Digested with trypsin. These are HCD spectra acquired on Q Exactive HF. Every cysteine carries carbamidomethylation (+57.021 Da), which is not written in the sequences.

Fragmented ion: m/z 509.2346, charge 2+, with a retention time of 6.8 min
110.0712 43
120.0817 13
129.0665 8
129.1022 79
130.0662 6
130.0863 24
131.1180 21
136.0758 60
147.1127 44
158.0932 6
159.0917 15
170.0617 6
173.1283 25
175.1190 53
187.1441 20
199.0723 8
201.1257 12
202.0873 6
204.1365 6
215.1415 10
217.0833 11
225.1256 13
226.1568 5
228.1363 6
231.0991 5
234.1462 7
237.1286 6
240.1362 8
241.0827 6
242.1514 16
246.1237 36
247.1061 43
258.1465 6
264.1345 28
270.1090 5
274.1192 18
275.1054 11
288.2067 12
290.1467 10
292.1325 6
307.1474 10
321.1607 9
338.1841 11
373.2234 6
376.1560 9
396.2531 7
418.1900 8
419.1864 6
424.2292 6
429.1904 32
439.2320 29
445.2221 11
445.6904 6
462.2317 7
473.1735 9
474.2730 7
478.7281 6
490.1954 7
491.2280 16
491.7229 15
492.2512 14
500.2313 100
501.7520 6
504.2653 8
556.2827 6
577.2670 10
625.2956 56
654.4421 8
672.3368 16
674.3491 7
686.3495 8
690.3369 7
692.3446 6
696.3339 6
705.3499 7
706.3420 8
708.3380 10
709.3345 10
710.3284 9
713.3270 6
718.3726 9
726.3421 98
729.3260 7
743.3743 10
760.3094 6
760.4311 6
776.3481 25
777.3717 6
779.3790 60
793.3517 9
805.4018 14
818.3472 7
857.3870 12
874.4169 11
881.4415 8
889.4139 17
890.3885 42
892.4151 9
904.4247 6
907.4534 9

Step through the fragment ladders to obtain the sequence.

The precursor has m/z 509.2346 and charge 2+, which gives a neutral mass of 1016.455 Da.

y-ion ladder, read starting at the C-terminus, from H2O plus a proton (19.018):
y1 175.1190: +156.1012 = R
y2 338.1841: +163.0651 = Y
y3 439.2320: +101.0479 = T
y? 625.2956: +186.0636 = a gap that could be W, or A + D, or E + G
y? 726.3421: +101.0465 = T
y? 889.4139: +163.0718 = Y
From: last y ion; to: whole peptide (MH+); difference: 128.05 = Q

Result: QYT<186.0636>TYR, incomplete where a mass is shown.

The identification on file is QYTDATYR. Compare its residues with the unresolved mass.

DA accounts for the 186.0636 gap (calc. 186.064).
Calculated mass 1016.456 Da; observed 1016.455 Da.

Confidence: 99%
Annotated peaks: y1 = 175.1190; y2 = 338.1841; y3 = 439.2320; y5 = 625.2956; y6 = 726.3421; y7 = 889.4139; b2 = 292.1325; y1-NH3 = 158.0932; y2-NH3 = 321.1607; y4-H2O = 492.2512; y6-H2O = 708.3380; b2-H2O = 274.1192; b2-NH3 = 275.1054; b3-NH3 = 376.1560; b4-H2O = 490.1954; a2 = 264.1345; precursor-H2O++ = 500.2313; imm Y = 136.0758